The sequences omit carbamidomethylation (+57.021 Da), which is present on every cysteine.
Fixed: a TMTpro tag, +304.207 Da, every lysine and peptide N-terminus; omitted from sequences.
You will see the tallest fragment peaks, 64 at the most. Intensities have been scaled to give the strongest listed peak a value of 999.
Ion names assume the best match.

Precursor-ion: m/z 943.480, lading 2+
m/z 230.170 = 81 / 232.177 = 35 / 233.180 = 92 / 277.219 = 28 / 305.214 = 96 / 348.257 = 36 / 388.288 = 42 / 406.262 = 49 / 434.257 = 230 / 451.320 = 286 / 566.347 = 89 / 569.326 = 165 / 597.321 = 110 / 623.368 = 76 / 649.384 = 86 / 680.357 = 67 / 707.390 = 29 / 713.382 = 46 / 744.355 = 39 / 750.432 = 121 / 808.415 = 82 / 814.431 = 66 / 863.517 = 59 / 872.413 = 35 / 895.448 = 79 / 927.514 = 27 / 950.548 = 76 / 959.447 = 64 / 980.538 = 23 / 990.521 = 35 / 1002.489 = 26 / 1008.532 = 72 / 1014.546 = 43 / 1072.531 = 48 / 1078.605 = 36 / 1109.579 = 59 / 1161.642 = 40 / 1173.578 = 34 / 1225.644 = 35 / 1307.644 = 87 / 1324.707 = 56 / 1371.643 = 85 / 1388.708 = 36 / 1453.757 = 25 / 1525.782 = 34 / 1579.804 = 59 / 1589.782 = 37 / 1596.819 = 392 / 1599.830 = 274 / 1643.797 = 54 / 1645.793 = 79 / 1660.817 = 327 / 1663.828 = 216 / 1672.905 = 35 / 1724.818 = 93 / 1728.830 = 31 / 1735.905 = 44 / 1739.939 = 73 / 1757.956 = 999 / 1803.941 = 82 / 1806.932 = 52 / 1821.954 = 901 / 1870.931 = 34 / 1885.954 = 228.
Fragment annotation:
451.320 → y1+
566.347 → y2+
713.382 → y3+
814.431 → y4+
927.514 → y5+
1014.546 → y6+
434.257 → b1+
597.321 → b2+
744.355 → b3+
872.413 → b4+
959.447 → b5+
1072.531 → b6+
1173.578 → b7+
649.384 → y3-CH4SO+
750.432 → y4-CH4SO+
863.517 → y5-CH4SO+
950.548 → y6-CH4SO+
1078.605 → y7-CH4SO+
1225.644 → y8-CH4SO+
1388.708 → y9-CH4SO+
680.357 → b3-CH4SO+
808.415 → b4-CH4SO+
895.448 → b5-CH4SO+
1008.532 → b6-CH4SO+
1109.579 → b7-CH4SO+
1371.643 → b9-CH4SO+
406.262 → a1+
569.326 → a2+
1885.954 → prec+
305.214 → intact tag
Call: EYM[+15.9949]QSLTM[+15.9949]DK
Confidence: near certain
Alternatives: none
Molecular formula: C68[13C]14H134N14[15N]4O27S2
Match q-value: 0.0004
Organism: Python bivittatus
Residues the ladder does not order: none

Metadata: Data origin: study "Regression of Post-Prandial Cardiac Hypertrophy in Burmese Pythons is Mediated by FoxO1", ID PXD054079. The sample is from Python bivittatus. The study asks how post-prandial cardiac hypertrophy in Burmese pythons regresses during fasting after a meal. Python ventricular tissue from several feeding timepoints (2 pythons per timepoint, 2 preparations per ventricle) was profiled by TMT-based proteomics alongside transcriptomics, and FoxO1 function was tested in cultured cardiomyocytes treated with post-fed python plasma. Conditions of this sample: material: heart ventricle tissue; mixed: pooled feeding timepoints (TMT multiplex). Proteolytic enzyme: trypsin. Mass spectrometer used: Q Exactive HF-X. Peaks come from MaxQuant's processed lists, in which most multiply charged fragments are given as 1+.